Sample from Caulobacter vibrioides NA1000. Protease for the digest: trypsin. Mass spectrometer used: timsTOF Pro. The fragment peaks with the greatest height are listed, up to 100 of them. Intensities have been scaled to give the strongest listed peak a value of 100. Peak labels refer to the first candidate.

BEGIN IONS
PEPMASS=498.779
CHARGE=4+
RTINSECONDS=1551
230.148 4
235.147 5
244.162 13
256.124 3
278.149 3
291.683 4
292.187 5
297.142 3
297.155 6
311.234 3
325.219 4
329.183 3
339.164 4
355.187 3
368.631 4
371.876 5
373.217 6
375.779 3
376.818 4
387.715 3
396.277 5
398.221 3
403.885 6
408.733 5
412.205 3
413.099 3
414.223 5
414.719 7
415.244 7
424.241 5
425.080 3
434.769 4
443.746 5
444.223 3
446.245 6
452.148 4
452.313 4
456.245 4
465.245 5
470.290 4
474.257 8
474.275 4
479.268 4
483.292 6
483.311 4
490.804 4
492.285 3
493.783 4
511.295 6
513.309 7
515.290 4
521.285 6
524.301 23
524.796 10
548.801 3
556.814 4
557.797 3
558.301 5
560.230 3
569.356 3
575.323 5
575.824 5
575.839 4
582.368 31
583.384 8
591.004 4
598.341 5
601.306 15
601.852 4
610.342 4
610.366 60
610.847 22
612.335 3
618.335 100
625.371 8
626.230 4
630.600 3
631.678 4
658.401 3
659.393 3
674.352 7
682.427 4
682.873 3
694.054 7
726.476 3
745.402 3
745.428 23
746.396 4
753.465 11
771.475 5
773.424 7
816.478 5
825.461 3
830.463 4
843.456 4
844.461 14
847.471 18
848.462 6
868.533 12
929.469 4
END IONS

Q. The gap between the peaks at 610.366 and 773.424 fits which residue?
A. Observed 163.058, residue mass 163.063, matched to tyrosine (Y).

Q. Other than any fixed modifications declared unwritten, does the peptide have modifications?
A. No modifications to list.

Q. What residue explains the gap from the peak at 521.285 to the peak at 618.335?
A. The step is 97.050; proline (P) has residue mass 97.053 and matches it.

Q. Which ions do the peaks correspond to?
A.
521.285 y4+
618.335 y5+
847.471 y7+
424.241 y7++
524.301 y9++
610.342 y11++
825.461 y15++
631.678 y17+++
610.366 b6+
773.424 b7+
844.461 b8+
601.306 y5-NH3+
830.463 y7-NH3+
415.244 y7-H2O++
515.290 y9-H2O++
682.873 y12-H2O++
479.268 b5-H2O+
414.223 b8-NH3++
582.368 a6+
297.155 internal PAQ
444.223 internal PAQF

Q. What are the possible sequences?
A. VSRPGIYATTVTKPAQFR - 99%

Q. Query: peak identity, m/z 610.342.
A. m/z: 610.342 | Ion: y11++ | Description: the last 11 residues (ATTVTKPAQFR), charge 2+

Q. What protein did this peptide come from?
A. AMP nucleosidase (amn, A0A0H3C461), residues 74 to 91.

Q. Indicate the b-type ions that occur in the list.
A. b6, b7 and b8.

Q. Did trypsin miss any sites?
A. Count: 0.